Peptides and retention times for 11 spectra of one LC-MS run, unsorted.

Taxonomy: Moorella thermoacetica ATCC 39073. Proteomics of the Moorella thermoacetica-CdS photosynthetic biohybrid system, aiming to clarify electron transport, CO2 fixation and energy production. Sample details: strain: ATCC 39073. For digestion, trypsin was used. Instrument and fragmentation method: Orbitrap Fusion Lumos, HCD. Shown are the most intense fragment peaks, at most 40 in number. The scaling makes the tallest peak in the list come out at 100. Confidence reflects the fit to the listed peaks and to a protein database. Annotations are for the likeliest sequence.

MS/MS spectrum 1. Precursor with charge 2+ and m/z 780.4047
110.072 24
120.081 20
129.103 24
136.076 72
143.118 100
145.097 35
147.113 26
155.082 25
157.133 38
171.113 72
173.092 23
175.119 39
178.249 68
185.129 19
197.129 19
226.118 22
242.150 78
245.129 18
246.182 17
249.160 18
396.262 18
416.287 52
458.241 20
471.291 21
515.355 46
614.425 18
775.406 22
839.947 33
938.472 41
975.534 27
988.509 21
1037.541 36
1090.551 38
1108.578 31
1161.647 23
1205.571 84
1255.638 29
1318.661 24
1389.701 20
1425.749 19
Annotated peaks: y1 (147.11), y2 (246.18), y4 (416.29), y5 (515.36), y6 (614.43), y9 (975.53), y10 (1090.55), y11 (1205.57), y12 (1318.66), y13 (1389.70), b2 (171.11), b3 (242.15), y1-H2O (129.10), a2 (143.12), internal IA-CO (157.13), internal IA (185.13)
Suggested sequence: GIALDDDDMVVGLVK - firm
Retention time: 91.4 min

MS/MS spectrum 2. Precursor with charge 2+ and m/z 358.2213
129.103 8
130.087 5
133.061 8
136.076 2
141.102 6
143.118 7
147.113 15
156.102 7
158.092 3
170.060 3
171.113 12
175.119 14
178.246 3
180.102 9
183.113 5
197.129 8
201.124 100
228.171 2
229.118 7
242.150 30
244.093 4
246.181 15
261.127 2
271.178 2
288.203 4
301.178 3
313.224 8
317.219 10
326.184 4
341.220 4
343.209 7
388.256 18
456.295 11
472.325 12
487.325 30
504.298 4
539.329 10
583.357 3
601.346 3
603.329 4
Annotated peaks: y1 (147.11), y2 (246.18), y3 (317.22), y4 (388.26), y5 (487.33), b2 (229.12), y1-H2O (129.10), y1-NH3 (130.09), y2-H2O (228.17), a2 (201.12), internal VA-CO (143.12), internal VA (171.11), internal VAA (242.15), internal VAAV (341.22)
Suggested sequence: DIVAAVK - firm
Retention time: 25.2 min

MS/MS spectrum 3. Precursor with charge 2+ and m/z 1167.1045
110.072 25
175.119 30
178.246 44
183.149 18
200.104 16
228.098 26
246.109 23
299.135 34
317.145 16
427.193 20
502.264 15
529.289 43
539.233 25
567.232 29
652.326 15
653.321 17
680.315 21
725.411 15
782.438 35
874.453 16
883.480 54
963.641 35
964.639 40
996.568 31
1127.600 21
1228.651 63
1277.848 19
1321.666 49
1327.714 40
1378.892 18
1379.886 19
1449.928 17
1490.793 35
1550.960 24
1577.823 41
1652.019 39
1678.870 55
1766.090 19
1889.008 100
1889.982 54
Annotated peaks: y1 (175.12), y4 (529.29), y6 (725.41), y7 (782.44), y8 (883.48), y9 (996.57), y10 (1127.60), y11 (1228.65), y12 (1327.71), y13 (1490.79), y14 (1577.82), y15 (1678.87), y17 (1889.01), b3 (246.11), b4 (317.15), b3-H2O (228.10), b4-H2O (299.14), b5-H2O (427.19), internal AQ (200.10)
Suggested sequence: SGTAQPITSYVTMITGPVPAWR - firm
Retention time: 105.6 min

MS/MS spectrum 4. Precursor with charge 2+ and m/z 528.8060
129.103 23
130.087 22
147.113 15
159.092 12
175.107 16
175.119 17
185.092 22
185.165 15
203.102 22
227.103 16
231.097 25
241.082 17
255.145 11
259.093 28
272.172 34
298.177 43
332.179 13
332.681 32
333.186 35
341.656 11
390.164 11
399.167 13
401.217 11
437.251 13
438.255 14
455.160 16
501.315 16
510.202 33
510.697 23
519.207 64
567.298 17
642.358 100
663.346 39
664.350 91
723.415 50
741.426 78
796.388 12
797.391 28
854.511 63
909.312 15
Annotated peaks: y1 (175.12), y2 (272.17), y3 (401.22), y5 (642.36), y6 (741.43), y7 (854.51), b2 (203.10), y2-NH3 (255.15), y6-H2O (723.42), b2-H2O (185.09), b3-H2O (298.18), a2 (175.11), internal EP (227.10)
Suggested sequence: TTLVIQEPR - firm
Retention time: 37.3 min

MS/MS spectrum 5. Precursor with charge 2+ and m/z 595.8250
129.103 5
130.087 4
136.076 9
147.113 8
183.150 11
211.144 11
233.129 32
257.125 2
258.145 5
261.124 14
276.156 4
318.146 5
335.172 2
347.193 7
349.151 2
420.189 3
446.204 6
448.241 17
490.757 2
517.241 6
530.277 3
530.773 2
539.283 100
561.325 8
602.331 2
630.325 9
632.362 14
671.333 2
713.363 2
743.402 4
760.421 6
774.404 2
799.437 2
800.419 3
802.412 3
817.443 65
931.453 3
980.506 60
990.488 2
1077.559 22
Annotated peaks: y1 (147.11), y2 (276.16), y3 (347.19), y4 (448.24), y5 (561.33), y6 (632.36), y7 (760.42), y8 (817.44), y9 (980.51), y9++ (490.76), y10 (1077.56), y10++ (539.28), b2 (211.14), b6 (630.33), y1-H2O (129.10), y1-NH3 (130.09), y2-H2O (258.15), y8-H2O (799.44), y8-NH3 (800.42), y10-H2O++ (530.28), y10-NH3++ (530.77), a2 (183.15), a6 (602.33), internal PY-CO (233.13), internal GQA (257.13), internal PY (261.12), internal PYG (318.15), internal YGQ (349.15), internal YGQA (420.19), internal PYGQ (446.20), internal PYGQA (517.24), immonium Y (136.08)
Suggested sequence: IPYGQAITAEK - firm
Retention time: 38.3 min

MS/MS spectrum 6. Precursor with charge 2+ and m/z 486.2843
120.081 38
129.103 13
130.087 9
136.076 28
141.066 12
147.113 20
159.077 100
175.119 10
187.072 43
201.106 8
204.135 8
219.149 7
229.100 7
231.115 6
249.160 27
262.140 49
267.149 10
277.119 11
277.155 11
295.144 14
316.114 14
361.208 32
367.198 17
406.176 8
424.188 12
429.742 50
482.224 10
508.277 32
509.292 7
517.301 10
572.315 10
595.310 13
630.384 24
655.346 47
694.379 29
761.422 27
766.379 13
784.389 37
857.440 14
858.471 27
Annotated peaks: y1 (147.11), y5 (517.30), y6 (630.38), y7 (761.42), y8 (858.47), y8++ (429.74), b6 (655.35), y1-H2O (129.10), y1-NH3 (130.09)
Suggested sequence: IPMIAEGLK - firm
Likely co-fragmented peptide: IYVLDYGK (2+, m/z 485.77): y2 (204.14), b2 (277.16), y3 (367.20), y4 (482.22), y5 (595.31), y6 (694.38), y7 (857.44)
Retention time: 55.8 min

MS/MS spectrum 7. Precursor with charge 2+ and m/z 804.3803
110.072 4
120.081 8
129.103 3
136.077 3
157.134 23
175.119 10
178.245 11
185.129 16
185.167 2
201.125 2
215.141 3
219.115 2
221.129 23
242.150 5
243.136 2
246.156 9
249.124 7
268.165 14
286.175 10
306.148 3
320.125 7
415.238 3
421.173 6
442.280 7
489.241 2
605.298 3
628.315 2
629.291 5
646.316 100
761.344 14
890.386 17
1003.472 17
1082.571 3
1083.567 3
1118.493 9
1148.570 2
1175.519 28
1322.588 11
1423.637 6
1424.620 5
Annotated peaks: y1 (175.12), y2 (246.16), y6 (646.32), y7 (761.34), y8 (890.39), y9 (1003.47), y10 (1118.49), y11 (1175.52), y12 (1322.59), y13 (1423.64), b2 (185.13), b3 (286.18), b6 (605.30), y6-NH3 (629.29), b3-H2O (268.17), b4-H2O (415.24), a2 (157.13), internal IT (215.14), internal TF-CO (221.13), internal LE (243.14), internal TF (249.12), internal TFG (306.15), internal FGD (320.13), internal TFGD (421.17), immonium F (120.08)
Suggested sequence: AITFGDLEDPSSEAR - firm
Retention time: 73.0 min

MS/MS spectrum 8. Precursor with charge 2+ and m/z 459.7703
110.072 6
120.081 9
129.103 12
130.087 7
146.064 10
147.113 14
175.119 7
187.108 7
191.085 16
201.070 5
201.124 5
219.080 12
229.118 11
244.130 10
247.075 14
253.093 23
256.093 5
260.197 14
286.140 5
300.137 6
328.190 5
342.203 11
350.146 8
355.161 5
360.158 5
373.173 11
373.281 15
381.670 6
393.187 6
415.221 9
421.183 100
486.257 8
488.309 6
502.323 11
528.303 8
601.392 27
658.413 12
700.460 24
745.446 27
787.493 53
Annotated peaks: y1 (147.11), y2 (260.20), y3 (373.28), y4 (502.32), y5 (601.39), y6 (700.46), y7 (787.49), b2 (219.08), y1-H2O (129.10), y1-NH3 (130.09), b2-H2O (201.07), b3-H2O (300.14), a2 (191.09), internal VEL (342.20), internal SVVE (415.22)
Suggested sequence: MSVVELLK - firm
Retention time: 73.6 min

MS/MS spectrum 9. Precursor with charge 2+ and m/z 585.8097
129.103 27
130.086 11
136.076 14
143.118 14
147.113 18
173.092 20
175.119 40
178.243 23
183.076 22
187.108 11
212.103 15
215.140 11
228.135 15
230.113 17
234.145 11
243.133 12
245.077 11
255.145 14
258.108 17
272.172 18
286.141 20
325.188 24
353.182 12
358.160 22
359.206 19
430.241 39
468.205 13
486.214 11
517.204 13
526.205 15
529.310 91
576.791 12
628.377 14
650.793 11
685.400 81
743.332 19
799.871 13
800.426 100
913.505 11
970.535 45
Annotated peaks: y1 (175.12), y2 (272.17), y3 (359.21), y4 (430.24), y5 (529.31), y6 (628.38), y7 (685.40), y8 (800.43), y9 (913.51), y10 (970.54), b3 (258.11), b5 (486.21), y2-NH3 (255.15), b2-H2O (183.08), b4-H2O (353.18), b5-H2O (468.21), a2 (173.09), a3 (230.11), internal GLD (286.14)
Suggested sequence: EAGLDGVVASPR - firm
Retention time: 39.9 min

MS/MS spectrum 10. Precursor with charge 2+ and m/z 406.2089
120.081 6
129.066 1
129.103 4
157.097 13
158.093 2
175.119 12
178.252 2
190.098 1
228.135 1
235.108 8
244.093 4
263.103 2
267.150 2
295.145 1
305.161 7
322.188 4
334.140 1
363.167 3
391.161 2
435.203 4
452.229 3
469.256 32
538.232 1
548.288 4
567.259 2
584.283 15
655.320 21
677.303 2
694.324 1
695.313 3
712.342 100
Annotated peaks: y1 (175.12), y2 (322.19), y3 (469.26), y4 (584.28), y5 (655.32), y6 (712.34), b2 (157.10), b3 (228.14), y1-NH3 (158.09), y2-NH3 (305.16), y3-NH3 (452.23), y4-NH3 (567.26), y6-NH3 (695.31), a2 (129.10), internal GA (129.07), internal DF-CO (235.11), internal GAD (244.09), internal DF (263.10), internal FF-CO (267.15), internal FF (295.15), internal ADF (334.14), internal GADF (391.16), immonium F (120.08)
Suggested sequence: VGADFFR - firm
Retention time: 51.4 min

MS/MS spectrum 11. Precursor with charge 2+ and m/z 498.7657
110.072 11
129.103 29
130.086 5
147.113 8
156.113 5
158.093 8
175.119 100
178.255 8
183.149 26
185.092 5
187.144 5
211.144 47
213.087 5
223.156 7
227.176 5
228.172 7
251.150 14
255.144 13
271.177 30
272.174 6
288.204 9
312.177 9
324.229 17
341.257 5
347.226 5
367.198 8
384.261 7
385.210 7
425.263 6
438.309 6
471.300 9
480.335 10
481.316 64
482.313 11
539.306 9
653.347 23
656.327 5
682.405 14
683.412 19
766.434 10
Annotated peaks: y1 (175.12), y2 (312.18), y3 (425.26), y4 (539.31), y5 (653.35), y6 (766.43), y1-NH3 (158.09), b2-H2O (213.09), immonium H (110.07)
Suggested sequence: ETINNLHR - firm
Retention time: 13.7 min